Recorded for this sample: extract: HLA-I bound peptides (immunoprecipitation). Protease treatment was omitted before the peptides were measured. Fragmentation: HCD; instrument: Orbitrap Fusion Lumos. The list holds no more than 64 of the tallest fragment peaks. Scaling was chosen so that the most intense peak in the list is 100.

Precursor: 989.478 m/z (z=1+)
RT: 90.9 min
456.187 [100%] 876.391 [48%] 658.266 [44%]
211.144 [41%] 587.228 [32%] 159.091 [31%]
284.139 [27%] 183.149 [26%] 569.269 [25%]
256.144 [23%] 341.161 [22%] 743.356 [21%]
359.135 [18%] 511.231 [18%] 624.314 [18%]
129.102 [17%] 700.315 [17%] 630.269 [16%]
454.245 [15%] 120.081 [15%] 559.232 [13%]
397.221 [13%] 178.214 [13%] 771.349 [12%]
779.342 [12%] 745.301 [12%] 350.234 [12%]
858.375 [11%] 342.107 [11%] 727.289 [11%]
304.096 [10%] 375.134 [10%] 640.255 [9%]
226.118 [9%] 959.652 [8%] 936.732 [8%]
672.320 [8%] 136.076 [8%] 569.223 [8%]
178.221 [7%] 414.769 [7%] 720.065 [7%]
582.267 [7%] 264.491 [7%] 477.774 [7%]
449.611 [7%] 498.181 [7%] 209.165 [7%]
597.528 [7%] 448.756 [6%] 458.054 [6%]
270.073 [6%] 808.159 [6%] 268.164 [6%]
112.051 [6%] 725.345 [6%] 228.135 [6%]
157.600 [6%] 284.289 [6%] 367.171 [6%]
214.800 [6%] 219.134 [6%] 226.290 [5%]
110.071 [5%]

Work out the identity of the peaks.
219.134 -> y2 | 779.342 -> y7 | 876.391 -> y8 | 211.144 -> b2 | 397.221 -> b3 | 454.245 -> b4 | 569.269 -> b5 | 700.315 -> b6 | 771.349 -> b7 | 858.375 -> b8 | 183.149 -> a2 | 672.320 -> a6 | 743.356 -> a7 | 304.096 -> internal-GDM | 341.161 -> internal-PWG | 359.135 -> internal-WGD | 375.134 -> internal-GDMA | 456.187 -> internal-PWGD | 587.228 -> internal-PWGDM | 658.266 -> internal-PWGDMA | 159.091 -> imm W

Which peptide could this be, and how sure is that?
IPWGDMASL (almost certain)

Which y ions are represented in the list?
y2, y7 and y8.

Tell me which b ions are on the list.
b2, b3, b4, b5, b6, b7 and b8.